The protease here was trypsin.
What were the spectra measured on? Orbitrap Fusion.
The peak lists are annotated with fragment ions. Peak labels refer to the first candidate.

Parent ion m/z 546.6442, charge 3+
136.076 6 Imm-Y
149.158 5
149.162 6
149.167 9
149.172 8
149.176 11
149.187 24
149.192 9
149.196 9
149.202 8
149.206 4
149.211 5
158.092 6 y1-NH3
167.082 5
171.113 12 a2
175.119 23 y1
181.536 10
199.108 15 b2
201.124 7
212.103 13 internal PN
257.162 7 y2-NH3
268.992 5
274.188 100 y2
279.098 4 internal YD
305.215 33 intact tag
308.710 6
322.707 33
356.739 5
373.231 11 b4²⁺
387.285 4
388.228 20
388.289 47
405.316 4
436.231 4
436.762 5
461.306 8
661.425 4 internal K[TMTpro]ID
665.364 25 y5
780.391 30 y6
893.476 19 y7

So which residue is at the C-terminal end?
It is arginine (R).

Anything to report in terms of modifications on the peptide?
Yes. Reportable: a TMTpro tag on K4.

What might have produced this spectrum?
TPNK[TMTpro]IDLYDVR [very strong, 99%]

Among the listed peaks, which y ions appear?
y1, y2, y5, y6 and y7.